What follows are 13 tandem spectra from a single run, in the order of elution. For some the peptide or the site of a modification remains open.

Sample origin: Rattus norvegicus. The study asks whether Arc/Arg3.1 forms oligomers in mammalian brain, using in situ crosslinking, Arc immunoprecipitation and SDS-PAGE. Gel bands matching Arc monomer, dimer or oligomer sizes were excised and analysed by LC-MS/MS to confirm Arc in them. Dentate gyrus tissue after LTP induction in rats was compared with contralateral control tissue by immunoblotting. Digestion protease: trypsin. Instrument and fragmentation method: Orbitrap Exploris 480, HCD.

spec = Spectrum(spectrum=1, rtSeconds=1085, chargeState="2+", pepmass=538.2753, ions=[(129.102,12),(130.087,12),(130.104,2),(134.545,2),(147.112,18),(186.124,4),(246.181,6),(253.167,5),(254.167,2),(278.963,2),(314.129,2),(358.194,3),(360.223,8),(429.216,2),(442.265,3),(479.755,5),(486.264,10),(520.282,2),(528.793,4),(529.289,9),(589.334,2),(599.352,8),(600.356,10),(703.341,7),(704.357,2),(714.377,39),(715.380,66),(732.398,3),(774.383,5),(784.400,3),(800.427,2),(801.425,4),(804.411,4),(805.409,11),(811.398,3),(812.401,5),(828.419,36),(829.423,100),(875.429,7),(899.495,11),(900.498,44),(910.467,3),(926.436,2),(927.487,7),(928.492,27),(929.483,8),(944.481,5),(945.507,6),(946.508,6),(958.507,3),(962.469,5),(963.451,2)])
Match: LSTASC(+71.04)PTPK [tentative]
Peaks accounted for:
147.112	y1
129.102	y1-H2O
130.087	y1-NH3
875.429	y8
703.341	y6
962.469	y9
774.383	y7
442.265	y4
429.216	y8-H2O++
130.104	y1-H2O iso1

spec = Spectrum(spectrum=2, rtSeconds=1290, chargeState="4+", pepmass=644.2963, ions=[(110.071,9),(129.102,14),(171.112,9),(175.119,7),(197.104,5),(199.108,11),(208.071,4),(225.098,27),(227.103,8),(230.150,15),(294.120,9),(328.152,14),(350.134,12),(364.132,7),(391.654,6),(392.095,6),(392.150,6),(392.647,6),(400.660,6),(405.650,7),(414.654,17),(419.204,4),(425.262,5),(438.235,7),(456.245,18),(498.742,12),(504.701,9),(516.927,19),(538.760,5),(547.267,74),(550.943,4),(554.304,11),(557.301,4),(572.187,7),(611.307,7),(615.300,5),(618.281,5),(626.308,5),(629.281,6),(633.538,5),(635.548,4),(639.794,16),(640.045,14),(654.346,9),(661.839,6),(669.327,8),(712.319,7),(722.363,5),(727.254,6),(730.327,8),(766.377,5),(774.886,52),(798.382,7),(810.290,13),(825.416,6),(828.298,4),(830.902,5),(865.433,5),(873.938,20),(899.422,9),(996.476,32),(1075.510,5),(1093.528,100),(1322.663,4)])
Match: SHS(+79.97)PTHTPTPETKPPTEDELHR [firm]
Peaks accounted for:
1093.528	y9
547.267	y9++
774.886	y13++
996.476	y8
225.098	b2
873.938	y15++
516.927	y13+++
456.245	int. PETK
414.654	b7++
639.794	parent-H2O++++
230.150	int. TK
640.045	parent-NH3++++
328.152	int. TPE
810.290	b7-H2O
498.742	y8++
199.108	int. PT
554.304	y4
171.112	int. PT-CO
110.071	immonium H
654.346	int. PTPETK
899.422	y7
294.120	b3-H3PO4
504.701	b9-H2O++
730.327	b7-H3PO4
227.103	int. PE
669.327	y5
405.650	b7-H2O++
364.132	b6++
572.187	b5-H2O
798.382	y6
175.119	y1
825.416	y14++
629.281	b6-H3PO4
392.095	b3
727.254	b6
661.839	y11++
425.262	y3
865.433	y15-NH3++
538.760	y9-NH3++
766.377	y13-NH3++
1075.510	y9-H2O
197.104	a2
828.298	b7
1322.663	y11

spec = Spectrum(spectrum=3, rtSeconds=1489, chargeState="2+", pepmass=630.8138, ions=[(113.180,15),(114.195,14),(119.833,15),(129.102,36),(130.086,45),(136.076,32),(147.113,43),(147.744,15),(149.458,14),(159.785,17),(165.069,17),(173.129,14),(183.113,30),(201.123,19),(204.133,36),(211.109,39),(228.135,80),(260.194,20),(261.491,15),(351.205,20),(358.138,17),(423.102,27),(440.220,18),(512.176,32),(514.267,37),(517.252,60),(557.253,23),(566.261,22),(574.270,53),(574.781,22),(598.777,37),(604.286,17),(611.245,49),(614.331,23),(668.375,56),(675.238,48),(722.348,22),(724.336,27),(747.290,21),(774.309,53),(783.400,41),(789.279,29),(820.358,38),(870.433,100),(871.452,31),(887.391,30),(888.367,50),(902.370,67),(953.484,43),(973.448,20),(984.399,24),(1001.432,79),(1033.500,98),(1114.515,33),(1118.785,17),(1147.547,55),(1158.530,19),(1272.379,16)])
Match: LNYSDH(+57.02)DVIK [tentative]; else LNYSDHD(+57.02)VIK [speculative]
Peaks accounted for (best match):
870.433	y7
1033.500	y8
228.135	b2
1001.432	b8
902.370	b7
517.252	y8++
668.375	y5
1147.547	y9
574.270	y9++
130.086	y1-NH3
147.113	y1
783.400	y6
211.109	b2-NH3
129.102	y1-H2O
1114.515	b9
512.176	int. SDH(+57.02)D
136.076	immonium Y
984.399	b8-NH3
260.194	y2

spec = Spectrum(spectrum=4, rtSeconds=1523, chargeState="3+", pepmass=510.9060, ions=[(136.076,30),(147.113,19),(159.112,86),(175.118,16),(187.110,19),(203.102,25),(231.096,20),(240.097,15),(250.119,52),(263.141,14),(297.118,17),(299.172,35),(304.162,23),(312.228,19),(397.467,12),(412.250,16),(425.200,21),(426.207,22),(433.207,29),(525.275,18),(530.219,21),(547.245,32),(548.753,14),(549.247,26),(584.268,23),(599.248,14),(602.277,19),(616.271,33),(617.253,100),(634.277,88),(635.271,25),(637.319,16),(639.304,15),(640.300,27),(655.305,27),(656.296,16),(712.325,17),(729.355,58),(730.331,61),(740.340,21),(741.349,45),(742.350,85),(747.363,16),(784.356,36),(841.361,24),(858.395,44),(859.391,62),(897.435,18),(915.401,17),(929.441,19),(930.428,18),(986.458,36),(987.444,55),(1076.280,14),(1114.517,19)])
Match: SVTEQGAE(-18.01)LSNEER [fair]; else SVTEQGAELS(-18.01)NEER [speculative]
Peaks accounted for (best match):
617.253	y5-NH3
634.277	y5
159.112	a2
730.331	y6-NH3
729.355	y6-H2O
858.395	y7
986.458	y9
784.356	b8
616.271	y5-H2O
547.245	y4
433.207	y3
655.305	b7-H2O
549.247	y10-NH3++
203.102	int. TE-CO
841.361	y7-NH3
584.268	b6-H2O
304.162	y2
530.219	y4-NH3
231.096	int. TE
187.110	b2
929.441	y8
602.277	b6
1114.517	y10
897.435	b9
656.296	b7-NH3
747.363	y6
175.118	y1
240.097	int. GAE(-18.01)
548.753	y10-H2O++

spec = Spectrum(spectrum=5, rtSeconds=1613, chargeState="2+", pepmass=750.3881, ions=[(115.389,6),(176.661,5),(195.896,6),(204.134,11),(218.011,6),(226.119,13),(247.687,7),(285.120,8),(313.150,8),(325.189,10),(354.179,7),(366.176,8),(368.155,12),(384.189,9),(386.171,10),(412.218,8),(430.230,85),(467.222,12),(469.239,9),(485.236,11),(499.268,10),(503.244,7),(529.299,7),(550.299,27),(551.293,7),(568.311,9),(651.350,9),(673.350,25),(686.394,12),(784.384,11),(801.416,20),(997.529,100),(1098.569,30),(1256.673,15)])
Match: GSVSATPVQGSVPEGK [firm]
Peaks accounted for:
997.529	y10
430.230	y4
1098.569	y11
673.350	y7
801.416	y8
226.119	b3-H2O
204.134	y2
485.236	b6-H2O
784.384	y8-NH3
499.268	y10++
325.189	int. PVQ
568.311	int. PVQGSV
384.189	b5-H2O
469.239	int. PVQGS
412.218	y4-H2O
313.150	b4-H2O
529.299	y5
503.244	b6

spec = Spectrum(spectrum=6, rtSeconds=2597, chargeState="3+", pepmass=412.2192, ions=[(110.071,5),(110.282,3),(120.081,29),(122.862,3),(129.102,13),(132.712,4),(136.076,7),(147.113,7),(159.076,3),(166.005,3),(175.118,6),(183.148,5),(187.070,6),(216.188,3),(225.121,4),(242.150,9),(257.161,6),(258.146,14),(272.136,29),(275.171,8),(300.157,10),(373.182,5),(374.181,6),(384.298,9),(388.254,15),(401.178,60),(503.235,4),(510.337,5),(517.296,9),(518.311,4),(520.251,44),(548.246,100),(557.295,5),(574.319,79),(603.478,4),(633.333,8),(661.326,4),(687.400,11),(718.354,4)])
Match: RN(+0.98)EFLGELQK [firm]
Peaks accounted for:
548.246	b4
574.319	y5
401.178	b3
520.251	a4
120.081	immonium F
272.136	b2
388.254	y3
258.146	y2-NH3
129.102	y1-H2O
687.400	y6
300.157	int. LGE
517.296	y4
242.150	int. LQ
633.333	a5
275.171	y2
147.113	y1
187.070	int. GE
257.161	y2-H2O
373.182	a3
557.295	y5-NH3
718.354	b6
661.326	b5
159.076	int. GE-CO

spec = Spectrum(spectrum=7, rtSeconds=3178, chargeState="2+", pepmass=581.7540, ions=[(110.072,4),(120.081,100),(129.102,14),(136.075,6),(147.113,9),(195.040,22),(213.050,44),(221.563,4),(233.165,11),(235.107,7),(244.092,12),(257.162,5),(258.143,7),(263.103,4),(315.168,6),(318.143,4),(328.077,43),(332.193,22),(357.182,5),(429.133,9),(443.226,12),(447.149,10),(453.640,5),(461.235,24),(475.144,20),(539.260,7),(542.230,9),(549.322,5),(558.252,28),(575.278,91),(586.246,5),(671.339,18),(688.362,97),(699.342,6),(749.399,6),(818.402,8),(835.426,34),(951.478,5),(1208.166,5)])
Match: DN(-17.03)DFINEGQK [speculative]; else DN(-17.03)DFLNEGQK [speculative]
Peaks accounted for (best match):
120.081	immonium F
688.362	y6
575.278	y5
213.050	b2
328.077	b3
835.426	y7
558.252	y5-NH3
461.235	y4
195.040	b2-H2O
332.193	y3
475.144	b4
671.339	y6-NH3
129.102	y1-H2O
244.092	int. NE
443.226	y4-H2O
447.149	a4
147.113	y1
818.402	y7-NH3
235.107	int. DF-CO
258.143	y2-NH3
315.168	y3-NH3
257.162	y2-H2O
263.103	int. DF

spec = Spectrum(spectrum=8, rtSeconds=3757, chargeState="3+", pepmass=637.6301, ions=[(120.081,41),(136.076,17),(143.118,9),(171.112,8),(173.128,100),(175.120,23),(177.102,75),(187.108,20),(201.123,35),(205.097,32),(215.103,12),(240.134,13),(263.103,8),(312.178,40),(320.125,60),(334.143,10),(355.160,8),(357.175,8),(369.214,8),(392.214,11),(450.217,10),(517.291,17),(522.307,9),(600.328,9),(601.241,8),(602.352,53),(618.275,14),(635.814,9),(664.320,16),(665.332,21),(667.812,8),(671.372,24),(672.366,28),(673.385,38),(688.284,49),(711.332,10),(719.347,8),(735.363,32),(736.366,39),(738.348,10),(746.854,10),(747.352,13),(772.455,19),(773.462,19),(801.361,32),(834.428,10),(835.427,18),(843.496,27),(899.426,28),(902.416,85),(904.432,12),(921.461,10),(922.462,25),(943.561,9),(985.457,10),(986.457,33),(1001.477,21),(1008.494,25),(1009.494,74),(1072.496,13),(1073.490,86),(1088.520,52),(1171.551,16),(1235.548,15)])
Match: unassigned

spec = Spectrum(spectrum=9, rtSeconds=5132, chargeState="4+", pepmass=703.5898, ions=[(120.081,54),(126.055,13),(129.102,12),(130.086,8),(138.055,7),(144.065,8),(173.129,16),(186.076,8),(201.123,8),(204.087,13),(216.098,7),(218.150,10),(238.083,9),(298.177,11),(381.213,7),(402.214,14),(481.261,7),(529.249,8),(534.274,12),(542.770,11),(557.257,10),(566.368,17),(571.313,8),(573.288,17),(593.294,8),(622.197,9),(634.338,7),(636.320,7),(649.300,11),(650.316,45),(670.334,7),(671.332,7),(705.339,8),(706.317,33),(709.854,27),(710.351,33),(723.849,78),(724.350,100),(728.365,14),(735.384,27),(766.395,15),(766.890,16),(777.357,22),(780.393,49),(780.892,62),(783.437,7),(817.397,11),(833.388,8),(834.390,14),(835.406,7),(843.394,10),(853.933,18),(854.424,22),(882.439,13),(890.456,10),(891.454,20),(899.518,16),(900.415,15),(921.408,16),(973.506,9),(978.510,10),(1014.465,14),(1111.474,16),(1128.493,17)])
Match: SGAFGHLFRPDNFIFGQSGAGNNW(+15.99)AK [fair]
Peaks accounted for:
724.350	b13++ iso1
723.849	b13++
780.892	b14++ iso1
120.081	immonium F
780.393	b14++
650.316	b12++
853.933	b15++
402.214	y3-H2O
882.439	b16++
534.274	y4
129.102	y1-H2O
817.397	b8
557.257	b6
218.150	y2
973.506	b9
130.086	y1-NH3
201.123	y2-NH3
705.339	y6
593.294	b11++
833.388	y8
529.249	a6
216.098	b3
670.334	b7

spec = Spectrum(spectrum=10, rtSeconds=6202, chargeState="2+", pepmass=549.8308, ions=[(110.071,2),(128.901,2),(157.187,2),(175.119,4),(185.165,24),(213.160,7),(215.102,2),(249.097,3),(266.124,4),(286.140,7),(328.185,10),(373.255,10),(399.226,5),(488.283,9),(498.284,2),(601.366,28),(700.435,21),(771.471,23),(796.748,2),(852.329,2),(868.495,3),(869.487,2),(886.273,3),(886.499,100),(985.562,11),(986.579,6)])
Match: LVDAVLDVVR [firm]
Peaks accounted for:
886.499	y8
601.366	y5
185.165	a2
771.471	y7
700.435	y6
985.562	y9
328.185	b3
373.255	y3
488.283	y4
213.160	b2
286.140	int. VDA
399.226	b4
175.119	y1
868.495	y8-H2O
215.102	int. VD

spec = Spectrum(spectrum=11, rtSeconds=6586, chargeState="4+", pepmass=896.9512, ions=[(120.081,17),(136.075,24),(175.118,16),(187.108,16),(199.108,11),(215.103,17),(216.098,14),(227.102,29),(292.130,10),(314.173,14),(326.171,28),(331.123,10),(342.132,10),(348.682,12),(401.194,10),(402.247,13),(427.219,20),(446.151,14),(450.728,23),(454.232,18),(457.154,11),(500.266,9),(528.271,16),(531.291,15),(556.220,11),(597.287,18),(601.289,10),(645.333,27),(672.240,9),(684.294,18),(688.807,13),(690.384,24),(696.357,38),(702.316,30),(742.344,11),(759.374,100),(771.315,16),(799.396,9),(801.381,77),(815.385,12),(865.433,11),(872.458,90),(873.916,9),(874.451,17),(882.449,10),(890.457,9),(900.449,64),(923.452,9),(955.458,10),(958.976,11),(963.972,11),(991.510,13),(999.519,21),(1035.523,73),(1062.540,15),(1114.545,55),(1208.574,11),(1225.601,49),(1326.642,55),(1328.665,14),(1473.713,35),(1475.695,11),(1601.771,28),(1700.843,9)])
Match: VKVEN(+0.98)HYDFQDIASVVALTQTYATAEPFIDAK [fair]; else VKVENHYDFQ(+0.98)DIASVVALTQTYATAEPFIDAK [speculative]
Peaks accounted for (best match):
872.458	y8-H2O
1326.642	y12
1225.601	y11
136.075	immonium Y
690.384	y6
427.219	b7-H2O++
120.081	immonium F
1062.540	y10
991.510	y9
688.807	b11++
815.385	b14-H2O++
1208.574	y11-NH3
865.433	b23+++
958.976	b17++
873.916	b15++
923.452	b16++
890.457	y8

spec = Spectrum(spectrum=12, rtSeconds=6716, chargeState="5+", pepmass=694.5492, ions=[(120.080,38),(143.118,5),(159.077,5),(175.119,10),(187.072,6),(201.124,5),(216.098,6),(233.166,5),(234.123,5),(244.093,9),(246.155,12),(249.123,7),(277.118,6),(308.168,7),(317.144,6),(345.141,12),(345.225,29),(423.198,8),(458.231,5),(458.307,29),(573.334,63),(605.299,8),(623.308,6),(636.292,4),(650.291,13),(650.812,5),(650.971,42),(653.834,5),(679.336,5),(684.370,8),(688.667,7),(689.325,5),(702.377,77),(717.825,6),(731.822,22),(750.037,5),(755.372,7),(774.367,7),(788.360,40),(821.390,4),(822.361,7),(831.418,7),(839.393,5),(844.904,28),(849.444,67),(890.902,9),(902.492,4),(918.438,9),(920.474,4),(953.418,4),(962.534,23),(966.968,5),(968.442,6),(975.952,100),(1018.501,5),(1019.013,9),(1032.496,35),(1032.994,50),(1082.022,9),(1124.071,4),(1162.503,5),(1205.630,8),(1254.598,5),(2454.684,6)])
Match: LH(+57.02)DSISEEGHHYLIFDLVTGGELFEDIVAR [tentative]; else (+57.02)-LHDSISEEGHHYLIFDLVTGGELFEDIVAR [speculative]; else LHD(+57.02)SISEEGHHYLIFDLVTGGELFEDIVAR [speculative]
Peaks accounted for (best match):
975.952	b16++
702.377	y6
849.444	y7
573.334	y5
1032.994	b17++ iso1
650.971	b16+++
788.360	b13++
120.080	immonium F
1032.496	b17++
345.225	y3
458.307	y4
844.904	b14++
962.534	y8
731.822	b12++
650.291	b11++
246.155	y2
345.141	int. TGGE
175.119	y1
244.093	int. GGE
1082.022	b18++
918.438	b15++
605.299	b5-H2O
684.370	y6-H2O
423.198	b3
1205.630	y11
688.667	b17+++
755.372	b19+++
774.367	b20+++
308.168	b2
249.123	int. FE-CO
187.072	int. EG
216.098	int. TGG
968.442	b8
277.118	int. FE
623.308	b5
653.834	y12++
201.124	int. SI
159.077	int. TG
1162.503	b10
839.393	b7
821.390	b7-H2O
920.474	y24+++

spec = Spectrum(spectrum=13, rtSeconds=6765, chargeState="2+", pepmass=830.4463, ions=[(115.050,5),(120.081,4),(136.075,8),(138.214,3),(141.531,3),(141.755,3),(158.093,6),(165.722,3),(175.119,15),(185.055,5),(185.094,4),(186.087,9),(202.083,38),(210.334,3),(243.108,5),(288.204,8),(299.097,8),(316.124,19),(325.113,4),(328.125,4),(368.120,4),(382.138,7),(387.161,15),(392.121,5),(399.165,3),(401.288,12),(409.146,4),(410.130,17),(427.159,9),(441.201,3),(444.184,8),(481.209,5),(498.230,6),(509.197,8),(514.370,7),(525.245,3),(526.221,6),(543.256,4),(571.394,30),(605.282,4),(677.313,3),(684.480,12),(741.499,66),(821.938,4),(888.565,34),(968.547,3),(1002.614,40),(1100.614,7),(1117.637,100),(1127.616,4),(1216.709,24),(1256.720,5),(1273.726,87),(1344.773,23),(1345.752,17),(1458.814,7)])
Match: SNNAGVDNFGLGLLLR [firm]
Peaks accounted for:
1117.637	y10
1273.726	y12
741.499	y7
1002.614	y9
202.083	b2
888.565	y8
571.394	y5
1216.709	y11
1344.773	y13
316.124	b3
387.161	b4
175.119	y1
401.288	y3
684.480	y6
186.087	int. NA
427.159	b5-NH3
299.097	b3-NH3
288.204	y2
444.184	b5
514.370	y4
1458.814	y14
1100.614	y10-NH3
526.221	b6-NH3
158.093	y1-NH3
1256.720	y12-NH3
185.055	b2-NH3
243.108	int. NAG
120.081	immonium F
543.256	b6
821.938	parent-NH3++
525.245	b6-H2O